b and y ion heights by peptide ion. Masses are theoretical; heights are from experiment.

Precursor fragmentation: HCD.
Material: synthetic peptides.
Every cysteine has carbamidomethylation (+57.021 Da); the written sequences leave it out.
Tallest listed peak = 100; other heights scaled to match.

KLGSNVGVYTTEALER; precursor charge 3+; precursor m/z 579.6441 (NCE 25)
175.119	12	y_1
300.179	8	b_6^2+
304.162	20	y_2
328.690	27	b_7^2+
359.690	18	y_6^2+
378.224	12	b_8^2+
410.214	15	y_7^2+
417.246	32	y_3
459.756	10	b_9^2+
488.283	77	y_4
491.746	27	y_8^2+
500.283	12	b_5
510.280	22	b_10^2+
599.351	12	b_6
617.325	80	y_5
625.325	5	b_12^2+
656.373	88	b_7
660.843	2	b_13^2+
718.373	85	y_6
755.441	100	b_8
804.915	10	y_15^2+
819.421	65	y_7
918.504	30	b_9
982.484	40	y_8
1019.552	10	b_10
1120.600	2	b_11

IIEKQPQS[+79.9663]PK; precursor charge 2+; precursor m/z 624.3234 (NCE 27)
227.175	42	b_2
244.166	38	y_2
356.218	21	b_3
411.164	6	y_3
446.718	15	y_7^2+
484.313	17	b_4
502.744	14	b_8^2+
511.239	41	y_8^2+
539.223	4	y_4
567.781	46	y_9^2+
612.372	53	b_5
636.275	100	y_5
764.334	15	y_6
837.483	6	b_7
892.429	32	y_7
1021.471	68	y_8

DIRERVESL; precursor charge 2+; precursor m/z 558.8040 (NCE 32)
132.102	5	y_1
219.134	6	y_2
229.118	2	b_2
335.685	2	b_5^2+
385.219	3	b_3
444.749	18	y_7^2+
449.741	7	b_7^2+
493.257	3	b_8^2+
501.291	100	y_8^2+
603.346	3	y_5
732.389	4	y_6

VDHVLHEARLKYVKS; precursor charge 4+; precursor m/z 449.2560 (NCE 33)
106.050	36	y_1
215.103	20	b_2
226.119	3	b_4^2+
234.145	44	y_2
333.213	7	y_3
351.190	9	b_6^2+
352.162	100	b_3
369.231	2	y_6^2+
410.903	12	y_10^3+
448.598	4	y_11^3+
451.230	19	b_4
481.621	7	y_12^3+
482.801	22	y_8^2+
487.937	8	b_12^3+
496.277	5	y_4
520.960	6	b_13^3+
527.307	41	y_13^3+
529.281	3	b_9^2+
547.322	31	y_9^2+
563.658	6	b_14^3+
564.314	17	b_5
565.649	62	y_14^3+
615.851	46	y_10^2+
649.870	14	b_11^2+
672.393	40	y_11^2+
701.373	2	b_6
721.928	25	y_12^2+
731.402	35	b_12^2+
737.456	3	y_6
780.936	4	b_13^2+
1093.636	5	y_9

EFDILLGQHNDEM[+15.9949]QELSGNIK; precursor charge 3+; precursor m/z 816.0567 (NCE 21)
147.113	4	y_1
260.197	2	y_2
277.118	9	b_2
392.145	18	b_3
431.261	5	y_4
444.743	2	y_8^2+
505.229	16	b_4
518.293	16	y_5
618.313	19	b_5
631.377	17	y_6
641.807	1	b_11^2+
697.317	3	y_12^2+
731.397	12	b_6
760.420	11	y_7
765.846	12	y_13^2+
779.846	3	b_13^2+
829.876	8	y_14^2+
843.875	2	b_14^2+
858.386	100	y_15^2+
888.479	10	y_8
908.396	7	b_15^2+
914.928	81	y_16^2+
971.470	67	y_17^2+
1028.012	13	y_18^2+
1035.514	5	y_9
1085.526	29	y_19^2+
1164.557	4	y_10
1282.606	2	b_11
1393.626	4	y_12
1411.649	2	b_12

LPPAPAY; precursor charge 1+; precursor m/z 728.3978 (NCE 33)
182.081	3	y_1
211.144	29	b_2
253.118	6	y_2
308.197	15	b_3
350.171	100	y_3
379.234	15	b_4
421.208	9	y_4
476.287	2	b_5
518.261	24	y_5
547.324	2	b_6

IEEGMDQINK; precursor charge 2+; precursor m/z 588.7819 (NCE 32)
147.113	13	y_1
243.134	89	b_2
261.156	30	y_2
372.177	7	b_3
374.240	14	y_3
403.197	3	y_7^2+
429.198	2	b_4
502.298	16	y_4
532.240	2	y_9^2+
617.325	23	y_5
748.366	9	y_6
803.324	4	b_7
805.387	54	y_7
916.408	25	b_8
934.430	100	y_8
1063.472	40	y_9

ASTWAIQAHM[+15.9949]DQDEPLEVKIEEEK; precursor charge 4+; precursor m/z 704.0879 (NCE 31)
147.113	63	y_1
159.076	34	b_2
203.103	13	y_3^2+
276.155	38	y_2
405.198	15	y_3
437.748	10	y_7^2+
446.203	10	b_4
517.241	8	b_5
534.241	26	y_4
607.337	100	y_10^2+
647.325	54	y_5
662.310	8	y_16^3+
671.859	19	y_11^2+
685.990	20	y_17^3+
723.009	13	b_19^3+
728.676	8	y_18^3+
729.372	24	y_12^2+
766.370	48	y_19^3+
775.420	52	y_6
790.049	81	y_20^3+
793.401	14	y_13^2+
850.915	10	y_14^2+
852.076	19	y_21^3+
874.488	47	y_7
924.433	16	y_15^2+
992.962	12	y_16^2+
1003.531	57	y_8
1028.481	13	y_17^2+
1084.010	13	b_19^2+
1092.510	15	y_18^2+
1116.615	18	y_9
1184.570	11	y_20^2+
1213.667	37	y_10

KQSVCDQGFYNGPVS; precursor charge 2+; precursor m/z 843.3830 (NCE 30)
205.118	9	y_2
257.161	10	b_2
302.171	100	y_3
344.193	8	b_3
359.193	56	y_4
443.261	25	b_4
473.235	20	y_5
525.737	4	b_9^2+
603.292	17	b_5
607.269	5	b_10^2+
636.299	17	y_6
692.801	61	b_12^2+
718.319	43	b_6
741.328	6	b_13^2+
846.377	33	b_7
903.399	17	b_8
1050.467	62	b_9
1213.531	35	b_10
1327.574	35	b_11
1384.595	29	b_12

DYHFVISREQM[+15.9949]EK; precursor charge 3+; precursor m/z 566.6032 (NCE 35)
147.113	42	y_1
276.155	8	y_2
279.098	4	b_2
416.156	68	b_3
423.191	4	y_3
462.216	6	y_7^2+
509.759	5	b_8^2+
518.758	17	y_8^2+
563.225	16	b_4
568.292	44	y_9^2+
574.280	4	b_9^2+
638.309	15	b_10^2+
641.827	100	y_10^2+
662.293	14	b_5
710.356	27	y_11^2+
923.425	8	y_7
1036.509	12	y_8
1135.578	8	y_9

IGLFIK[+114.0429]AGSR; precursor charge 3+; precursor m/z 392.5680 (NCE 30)
171.113	19	b_2
175.119	10	y_1
262.151	7	y_2
284.197	18	b_3
316.677	13	y_5^2+
319.172	50	y_3
373.219	13	y_6^2+
390.210	100	y_4
431.265	12	b_4
446.754	10	y_7^2+
503.296	9	y_8^2+
544.349	2	b_5
632.347	63	y_5
745.432	30	y_6
892.500	22	y_7